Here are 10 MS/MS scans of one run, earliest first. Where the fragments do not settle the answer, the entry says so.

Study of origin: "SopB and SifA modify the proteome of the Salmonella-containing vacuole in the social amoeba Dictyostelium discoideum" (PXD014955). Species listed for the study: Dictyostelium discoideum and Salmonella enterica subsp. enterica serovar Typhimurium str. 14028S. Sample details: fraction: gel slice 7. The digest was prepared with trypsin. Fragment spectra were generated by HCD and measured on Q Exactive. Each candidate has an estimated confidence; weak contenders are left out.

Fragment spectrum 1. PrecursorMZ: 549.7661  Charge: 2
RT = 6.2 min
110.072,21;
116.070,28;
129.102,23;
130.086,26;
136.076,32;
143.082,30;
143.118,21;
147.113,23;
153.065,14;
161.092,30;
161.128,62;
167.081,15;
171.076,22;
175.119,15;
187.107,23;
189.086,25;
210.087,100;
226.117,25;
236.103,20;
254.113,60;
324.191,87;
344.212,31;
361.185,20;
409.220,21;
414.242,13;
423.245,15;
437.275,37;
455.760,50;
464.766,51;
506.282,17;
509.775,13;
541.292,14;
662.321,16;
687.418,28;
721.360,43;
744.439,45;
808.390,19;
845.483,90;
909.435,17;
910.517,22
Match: STTSPTNSFR selected as M+1
Confidence in the match: high, 99%
Theoretical neutral mass: 1096.5149 Da | Cleavages seen: 5 of 9
Labelled peaks:
110.072,21 (none);
116.070,28 (none);
129.102,23 (none);
130.086,26 (none);
136.076,32 (none);
143.082,30 (none);
143.118,21 (none);
147.113,23 (none);
153.065,14 (none);
161.092,30 (a2);
161.128,62 (none);
167.081,15 (none);
171.076,22 (b2-H2O);
175.119,15 (y1);
187.107,23 (none);
189.086,25 (b2);
210.087,100 (none);
226.117,25 (none);
236.103,20 (none);
254.113,60 (none);
324.191,87 (none);
344.212,31 (none);
361.185,20 (y6^2);
409.220,21 (y3);
414.242,13 (none);
423.245,15 (none);
437.275,37 (none);
455.760,50 (none);
464.766,51 (none);
506.282,17 (none);
509.775,13 (none);
541.292,14 (none);
662.321,16 (none);
687.418,28 (none);
721.360,43 (y6);
744.439,45 (none);
808.390,19 (y7);
845.483,90 (none);
909.435,17 (y8);
910.517,22 (none)

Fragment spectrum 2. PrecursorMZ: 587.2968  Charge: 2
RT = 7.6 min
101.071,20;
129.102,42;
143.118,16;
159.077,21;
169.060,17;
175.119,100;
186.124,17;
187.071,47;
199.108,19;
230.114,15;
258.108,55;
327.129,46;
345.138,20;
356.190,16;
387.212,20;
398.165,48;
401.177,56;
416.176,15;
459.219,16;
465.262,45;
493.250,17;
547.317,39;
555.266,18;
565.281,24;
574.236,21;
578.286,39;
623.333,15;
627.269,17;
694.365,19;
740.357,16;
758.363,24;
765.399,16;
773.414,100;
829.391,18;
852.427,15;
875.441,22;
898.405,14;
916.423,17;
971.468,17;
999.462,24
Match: [+27.9949]-SERPELTSAR
Confidence in the match: low, 60%
Close rivals: S[+27.9949]ERPELTSAR (very low, 25%)
Positional isomers that this scan does not fully resolve.
Labelled peaks for the first candidate:
101.071,20 (none);
129.102,42 (none);
143.118,16 (none);
159.077,21 (none);
169.060,17 (none);
175.119,100 (y1);
186.124,17 (none);
187.071,47 (none);
199.108,19 (none);
230.114,15 (none);
258.108,55 (none);
327.129,46 (none);
345.138,20 (none);
356.190,16 (none);
387.212,20 (y7^2);
398.165,48 (none);
401.177,56 (b3);
416.176,15 (none);
459.219,16 (none);
465.262,45 (y8^2);
493.250,17 (none);
547.317,39 (y5);
555.266,18 (none);
565.281,24 (none);
574.236,21 (none);
578.286,39 (precursor-H2O^2);
623.333,15 (none);
627.269,17 (b5);
694.365,19 (none);
740.357,16 (b6);
758.363,24 (none);
765.399,16 (none);
773.414,100 (y7);
829.391,18 (none);
852.427,15 (none);
875.441,22 (none);
898.405,14 (none);
916.423,17 (none);
971.468,17 (none);
999.462,24 (b9)

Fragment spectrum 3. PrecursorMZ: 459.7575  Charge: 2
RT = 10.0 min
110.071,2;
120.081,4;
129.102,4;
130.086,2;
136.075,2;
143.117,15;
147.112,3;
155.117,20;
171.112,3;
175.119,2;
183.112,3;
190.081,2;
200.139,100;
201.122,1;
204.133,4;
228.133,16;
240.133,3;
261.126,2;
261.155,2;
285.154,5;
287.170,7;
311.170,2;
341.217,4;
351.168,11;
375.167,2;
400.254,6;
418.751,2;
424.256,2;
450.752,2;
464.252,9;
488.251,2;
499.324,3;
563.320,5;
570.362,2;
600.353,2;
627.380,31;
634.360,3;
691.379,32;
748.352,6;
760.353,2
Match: [+57.0215]-GIGAVLM[+15.9949]GK
Confidence in the match: medium, 70%
Labelled peaks:
110.071,2 (none);
120.081,4 (none);
129.102,4 (y1-H2O);
130.086,2 (y1-NH3);
136.075,2 (none);
143.117,15 (int(IG-CO));
147.112,3 (y1);
155.117,20 (none);
171.112,3 (int(IG));
175.119,2 (none);
183.112,3 (none);
190.081,2 (none);
200.139,100 (a2);
201.122,1 (none);
204.133,4 (y2);
228.133,16 (b2);
240.133,3 (none);
261.126,2 (int(LM[+15.9949]));
261.155,2 (none);
285.154,5 (b3);
287.170,7 (y3-CH4SO);
311.170,2 (none);
341.217,4 (int(IGAV));
351.168,11 (y3);
375.167,2 (none);
400.254,6 (y4-CH4SO);
418.751,2 (none);
424.256,2 (none);
450.752,2 (precursor-H2O^2);
464.252,9 (y4);
488.251,2 (none);
499.324,3 (y5-CH4SO);
563.320,5 (y5);
570.362,2 (y6-CH4SO);
600.353,2 (none);
627.380,31 (y7-CH4SO);
634.360,3 (y6);
691.379,32 (y7);
748.352,6 (none);
760.353,2 (none)

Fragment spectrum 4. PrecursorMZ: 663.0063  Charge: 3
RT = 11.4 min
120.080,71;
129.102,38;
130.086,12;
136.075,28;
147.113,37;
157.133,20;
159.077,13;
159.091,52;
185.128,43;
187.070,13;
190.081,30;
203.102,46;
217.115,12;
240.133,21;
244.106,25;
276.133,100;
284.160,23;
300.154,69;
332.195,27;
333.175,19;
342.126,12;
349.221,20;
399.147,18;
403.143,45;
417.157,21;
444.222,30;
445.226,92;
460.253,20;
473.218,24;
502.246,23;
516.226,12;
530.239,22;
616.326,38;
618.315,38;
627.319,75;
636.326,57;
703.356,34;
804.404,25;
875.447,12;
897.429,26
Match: ADIINSTPPTTATSPSVADK selected as M+1
Confidence in the match: fairly high, 90%
Theoretical neutral mass: 1984.9953 Da | Cleavages seen: 9 of 19
Labelled peaks:
120.080,71 (none);
129.102,38 (y1-H2O);
130.086,12 (y1-NH3);
136.075,28 (none);
147.113,37 (y1);
157.133,20 (none);
159.077,13 (a2);
159.091,52 (none);
185.128,43 (none);
187.070,13 (b2);
190.081,30 (none);
203.102,46 (none);
217.115,12 (none);
240.133,21 (none);
244.106,25 (none);
276.133,100 (none);
284.160,23 (int(PSV));
300.154,69 (b3);
332.195,27 (none);
333.175,19 (y3);
342.126,12 (none);
349.221,20 (none);
399.147,18 (none);
403.143,45 (none);
417.157,21 (none);
444.222,30 (none);
445.226,92 (none);
460.253,20 (none);
473.218,24 (none);
502.246,23 (y5-NH3);
516.226,12 (none);
530.239,22 (none);
616.326,38 (y6);
618.315,38 (none);
627.319,75 (y13-H2O^2);
636.326,57 (y13^2);
703.356,34 (y7);
804.404,25 (y8);
875.447,12 (y9);
897.429,26 (none)

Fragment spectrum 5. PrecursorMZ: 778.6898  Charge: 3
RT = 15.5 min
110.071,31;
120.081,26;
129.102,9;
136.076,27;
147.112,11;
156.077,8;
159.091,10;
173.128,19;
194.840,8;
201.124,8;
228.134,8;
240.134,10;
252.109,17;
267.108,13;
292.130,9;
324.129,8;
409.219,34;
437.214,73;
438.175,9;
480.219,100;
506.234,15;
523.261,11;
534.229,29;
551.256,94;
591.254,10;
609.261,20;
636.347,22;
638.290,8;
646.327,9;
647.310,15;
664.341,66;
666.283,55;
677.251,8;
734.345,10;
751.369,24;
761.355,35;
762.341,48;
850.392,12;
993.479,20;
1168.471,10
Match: LGSIVQFEYQGDC[+57.0215]NNM[+15.9949]NSLK selected as M+1
Confidence in the match: low, 60%
Labelled peaks:
110.071,31 (none);
120.081,26 (Imm-F);
129.102,9 (y1-H2O);
136.076,27 (Imm-Y);
147.112,11 (y1);
156.077,8 (none);
159.091,10 (none);
173.128,19 (none);
194.840,8 (none);
201.124,8 (none);
228.134,8 (none);
240.134,10 (b3-H2O);
252.109,17 (none);
267.108,13 (none);
292.130,9 (none);
324.129,8 (none);
409.219,34 (none);
437.214,73 (none);
438.175,9 (none);
480.219,100 (none);
506.234,15 (none);
523.261,11 (none);
534.229,29 (none);
551.256,94 (none);
591.254,10 (none);
609.261,20 (none);
636.347,22 (none);
638.290,8 (none);
646.327,9 (none);
647.310,15 (none);
664.341,66 (none);
666.283,55 (none);
677.251,8 (none);
734.345,10 (none);
751.369,24 (none);
761.355,35 (none);
762.341,48 (none);
850.392,12 (none);
993.479,20 (none);
1168.471,10 (y10)

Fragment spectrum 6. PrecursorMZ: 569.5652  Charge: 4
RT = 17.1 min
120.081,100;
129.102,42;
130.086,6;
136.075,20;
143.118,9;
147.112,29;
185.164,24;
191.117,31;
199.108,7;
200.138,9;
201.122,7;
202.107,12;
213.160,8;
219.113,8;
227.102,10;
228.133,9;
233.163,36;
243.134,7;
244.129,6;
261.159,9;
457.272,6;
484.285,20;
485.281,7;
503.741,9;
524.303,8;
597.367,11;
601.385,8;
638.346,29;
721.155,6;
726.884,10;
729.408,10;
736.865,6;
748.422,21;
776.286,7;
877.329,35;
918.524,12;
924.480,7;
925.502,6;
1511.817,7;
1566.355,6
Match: VIRDLADSKPELDALNTYLK selected as M+1
Confidence in the match: fairly high, 90%
Theoretical neutral mass: 2273.2267 Da | Cleavages seen: 7 of 19
Labelled peaks:
120.081,100 (none);
129.102,42 (y1-H2O);
130.086,6 (y1-NH3);
136.075,20 (Imm-Y);
143.118,9 (none);
147.112,29 (y1);
185.164,24 (a2);
191.117,31 (none);
199.108,7 (none);
200.138,9 (none);
201.122,7 (none);
202.107,12 (none);
213.160,8 (b2);
219.113,8 (none);
227.102,10 (none);
228.133,9 (none);
233.163,36 (none);
243.134,7 (none);
244.129,6 (none);
261.159,9 (none);
457.272,6 (none);
484.285,20 (b4);
485.281,7 (none);
503.741,9 (none);
524.303,8 (y4);
597.367,11 (b5);
601.385,8 (none);
638.346,29 (y5);
721.155,6 (none);
726.884,10 (b13^2);
729.408,10 (none);
736.865,6 (none);
748.422,21 (none);
776.286,7 (none);
877.329,35 (none);
918.524,12 (none);
924.480,7 (none);
925.502,6 (none);
1511.817,7 (none);
1566.355,6 (none)

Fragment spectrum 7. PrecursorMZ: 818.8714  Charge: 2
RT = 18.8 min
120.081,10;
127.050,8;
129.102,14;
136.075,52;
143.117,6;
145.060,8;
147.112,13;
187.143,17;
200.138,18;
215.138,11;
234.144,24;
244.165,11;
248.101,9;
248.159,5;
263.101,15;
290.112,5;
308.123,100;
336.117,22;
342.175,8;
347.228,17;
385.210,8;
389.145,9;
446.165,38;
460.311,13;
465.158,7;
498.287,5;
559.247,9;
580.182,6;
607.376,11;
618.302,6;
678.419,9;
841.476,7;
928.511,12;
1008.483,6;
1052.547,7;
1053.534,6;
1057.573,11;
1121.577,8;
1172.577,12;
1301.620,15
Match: [+57.0215]-DYEDESYAFLISK
Confidence in the match: low, 45%
Close rivals: D[+57.0215]YEDESYAFLISK (very low, 30%)
Positional isomers that this scan does not fully resolve.
Labelled peaks for the first candidate:
120.081,10 (Imm-F);
127.050,8 (none);
129.102,14 (y1-H2O);
136.075,52 (Imm-Y);
143.117,6 (none);
145.060,8 (a1);
147.112,13 (y1);
187.143,17 (none);
200.138,18 (none);
215.138,11 (none);
234.144,24 (y2);
244.165,11 (none);
248.101,9 (none);
248.159,5 (none);
263.101,15 (none);
290.112,5 (none);
308.123,100 (a2);
336.117,22 (b2);
342.175,8 (none);
347.228,17 (y3);
385.210,8 (none);
389.145,9 (none);
446.165,38 (none);
460.311,13 (y4);
465.158,7 (b3);
498.287,5 (none);
559.247,9 (none);
580.182,6 (b4);
607.376,11 (y5);
618.302,6 (none);
678.419,9 (y6);
841.476,7 (y7);
928.511,12 (y8);
1008.483,6 (none);
1052.547,7 (none);
1053.534,6 (none);
1057.573,11 (none);
1121.577,8 (none);
1172.577,12 (y10);
1301.620,15 (y11)

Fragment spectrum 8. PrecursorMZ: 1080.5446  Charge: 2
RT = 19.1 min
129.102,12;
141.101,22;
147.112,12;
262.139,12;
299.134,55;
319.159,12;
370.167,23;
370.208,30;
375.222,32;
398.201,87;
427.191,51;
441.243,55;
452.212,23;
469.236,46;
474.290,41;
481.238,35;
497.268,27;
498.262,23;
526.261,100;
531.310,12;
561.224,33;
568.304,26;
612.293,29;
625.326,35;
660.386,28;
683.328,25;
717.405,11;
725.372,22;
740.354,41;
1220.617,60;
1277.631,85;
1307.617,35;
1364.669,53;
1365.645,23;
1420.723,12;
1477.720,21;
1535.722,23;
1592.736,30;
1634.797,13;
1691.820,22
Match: [+57.0215]-APSNVVDLSPSNFDSVVLDK
Confidence in the match: very low, 35%
Close rivals: APSNVVD[+57.0215]LSPSNFDSVVLDK (very low, 20%); APSNVVDLSPSNFD[+57.0215]SVVLDK (very low, 15%)
Positional isomers that this scan does not fully resolve.
Labelled peaks for the first candidate:
129.102,12 (y1-H2O);
141.101,22 (none);
147.112,12 (y1);
262.139,12 (y2);
299.134,55 (int(PSN));
319.159,12 (none);
370.167,23 (none);
370.208,30 (none);
375.222,32 (y3);
398.201,87 (int(PSNV));
427.191,51 (b4);
441.243,55 (none);
452.212,23 (none);
469.236,46 (none);
474.290,41 (y4);
481.238,35 (none);
497.268,27 (int(PSNVV));
498.262,23 (a5);
526.261,100 (b5);
531.310,12 (none);
561.224,33 (int(PSNFD));
568.304,26 (none);
612.293,29 (int(PSNVVD));
625.326,35 (b6);
660.386,28 (y6);
683.328,25 (none);
717.405,11 (none);
725.372,22 (none);
740.354,41 (b7);
1220.617,60 (y11);
1277.631,85 (none);
1307.617,35 (none);
1364.669,53 (none);
1365.645,23 (none);
1420.723,12 (y13);
1477.720,21 (none);
1535.722,23 (none);
1592.736,30 (none);
1634.797,13 (none);
1691.820,22 (none)

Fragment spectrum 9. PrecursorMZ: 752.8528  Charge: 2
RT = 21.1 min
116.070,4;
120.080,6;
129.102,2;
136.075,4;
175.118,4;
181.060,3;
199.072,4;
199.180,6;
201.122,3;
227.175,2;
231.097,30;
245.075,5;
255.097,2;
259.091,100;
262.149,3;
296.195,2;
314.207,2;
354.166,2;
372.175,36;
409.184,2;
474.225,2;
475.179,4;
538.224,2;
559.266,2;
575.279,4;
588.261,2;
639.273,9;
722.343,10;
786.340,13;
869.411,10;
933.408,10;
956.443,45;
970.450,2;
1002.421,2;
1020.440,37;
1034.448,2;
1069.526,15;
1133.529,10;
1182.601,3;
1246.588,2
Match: no confident match

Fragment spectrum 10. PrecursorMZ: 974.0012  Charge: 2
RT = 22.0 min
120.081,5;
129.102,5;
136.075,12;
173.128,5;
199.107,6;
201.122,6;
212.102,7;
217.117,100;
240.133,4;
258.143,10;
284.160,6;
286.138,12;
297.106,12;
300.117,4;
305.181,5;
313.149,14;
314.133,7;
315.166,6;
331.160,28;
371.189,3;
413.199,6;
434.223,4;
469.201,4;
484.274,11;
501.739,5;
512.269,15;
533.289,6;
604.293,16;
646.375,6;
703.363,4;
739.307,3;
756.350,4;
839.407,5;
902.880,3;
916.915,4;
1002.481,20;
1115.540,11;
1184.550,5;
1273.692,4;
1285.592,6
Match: VPSDIPTEYLSTISINPT
Confidence in the match: fairly high, 90%
Theoretical neutral mass: 1945.9884 Da | Cleavages seen: 7 of 17
Labelled peaks:
120.081,5 (none);
129.102,5 (none);
136.075,12 (Imm-Y);
173.128,5 (int(LS-CO));
199.107,6 (y2-H2O);
201.122,6 (int(LS));
212.102,7 (int(NP));
217.117,100 (y2);
240.133,4 (none);
258.143,10 (none);
284.160,6 (b3);
286.138,12 (none);
297.106,12 (none);
300.117,4 (int(PSD));
305.181,5 (none);
313.149,14 (y3-H2O);
314.133,7 (y3-NH3);
315.166,6 (int(SIN));
331.160,28 (y3);
371.189,3 (none);
413.199,6 (int(PSDI));
434.223,4 (none);
469.201,4 (none);
484.274,11 (a5);
501.739,5 (none);
512.269,15 (b5);
533.289,6 (none);
604.293,16 (int(PTEYL));
646.375,6 (none);
703.363,4 (none);
739.307,3 (none);
756.350,4 (none);
839.407,5 (b8);
902.880,3 (none);
916.915,4 (none);
1002.481,20 (b9);
1115.540,11 (b10);
1184.550,5 (none);
1273.692,4 (none);
1285.592,6 (none)